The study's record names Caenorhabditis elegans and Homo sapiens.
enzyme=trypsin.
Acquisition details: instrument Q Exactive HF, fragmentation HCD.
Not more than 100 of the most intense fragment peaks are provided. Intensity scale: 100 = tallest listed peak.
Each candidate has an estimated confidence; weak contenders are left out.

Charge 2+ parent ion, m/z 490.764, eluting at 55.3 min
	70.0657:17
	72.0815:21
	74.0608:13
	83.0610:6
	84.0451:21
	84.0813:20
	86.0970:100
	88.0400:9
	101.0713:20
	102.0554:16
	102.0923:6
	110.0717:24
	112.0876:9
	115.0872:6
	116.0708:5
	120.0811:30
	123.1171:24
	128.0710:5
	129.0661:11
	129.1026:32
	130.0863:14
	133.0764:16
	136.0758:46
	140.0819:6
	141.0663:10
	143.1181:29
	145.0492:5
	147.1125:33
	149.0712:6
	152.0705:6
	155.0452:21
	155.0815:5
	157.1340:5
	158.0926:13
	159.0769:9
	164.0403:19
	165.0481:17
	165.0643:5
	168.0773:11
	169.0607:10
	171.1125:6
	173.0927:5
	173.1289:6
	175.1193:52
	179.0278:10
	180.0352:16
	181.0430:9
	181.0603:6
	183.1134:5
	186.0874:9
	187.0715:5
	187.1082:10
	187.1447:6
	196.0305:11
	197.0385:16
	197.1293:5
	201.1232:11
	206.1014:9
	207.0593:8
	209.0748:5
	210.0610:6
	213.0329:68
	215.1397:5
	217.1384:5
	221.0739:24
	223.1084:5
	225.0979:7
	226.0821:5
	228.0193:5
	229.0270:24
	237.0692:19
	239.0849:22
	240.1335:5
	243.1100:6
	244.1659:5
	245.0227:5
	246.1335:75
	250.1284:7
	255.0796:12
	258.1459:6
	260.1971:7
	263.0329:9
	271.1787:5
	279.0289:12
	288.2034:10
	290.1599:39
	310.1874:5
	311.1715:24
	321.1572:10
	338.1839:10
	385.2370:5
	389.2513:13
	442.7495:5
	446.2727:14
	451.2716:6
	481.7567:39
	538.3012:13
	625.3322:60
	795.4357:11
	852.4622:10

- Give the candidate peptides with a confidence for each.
  QGGISSIYR (confidence 0.99)

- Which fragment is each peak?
  * 84.0451 = immonium Q-NH3
* 86.0970 = immonium L/I
* 101.0713 = a1
* 112.0876 = immonium R-NH3
* 136.0758 = immonium Y
* 158.0926 = a2
* 168.0773 = b2-H2O
* 169.0607 = b2-NH3
* 175.1193 = y1
* 186.0874 = b2
* 225.0979 = b3-H2O
* 226.0821 = b3-NH3
* 240.1335 = int. GIS-H2O
* 243.1100 = b3
* 258.1459 = int. GIS
* 321.1572 = y2-NH3
* 338.1839 = y2
* 451.2716 = y3
* 481.7567 = prec-H2O^2+
* 538.3012 = y4
* 625.3322 = y5
* 795.4357 = y7
* 852.4622 = y8

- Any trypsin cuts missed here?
  No.

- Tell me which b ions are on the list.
  b2 and b3.